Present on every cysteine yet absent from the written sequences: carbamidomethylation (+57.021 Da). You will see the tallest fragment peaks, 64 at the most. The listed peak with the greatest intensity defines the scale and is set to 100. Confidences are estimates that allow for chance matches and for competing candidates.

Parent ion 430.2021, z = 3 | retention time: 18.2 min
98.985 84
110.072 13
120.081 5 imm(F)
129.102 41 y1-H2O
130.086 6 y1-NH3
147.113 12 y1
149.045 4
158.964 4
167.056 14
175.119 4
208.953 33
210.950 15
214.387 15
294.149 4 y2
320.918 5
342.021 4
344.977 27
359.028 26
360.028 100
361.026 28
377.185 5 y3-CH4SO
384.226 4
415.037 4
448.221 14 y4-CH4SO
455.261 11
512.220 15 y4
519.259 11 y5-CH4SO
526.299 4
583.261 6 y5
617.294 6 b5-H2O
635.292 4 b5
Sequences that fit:
1. KFEETAAAM[Oxidation]M[Oxidation]K (0.90)
Modified residues: oxidation on M9 and oxidation on M10 | Mass error: +0.4 ppm | Backbone bonds with an ion: 5 of 10 | Precursor neutral mass: 1287.584 Da | Residues the ladder does not order: K1-T5, A8-M9

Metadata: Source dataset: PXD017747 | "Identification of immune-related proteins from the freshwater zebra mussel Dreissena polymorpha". Sample from Dreissena polymorpha. Protease: trypsin. Tandem mass spectra were obtained on Q Exactive HF.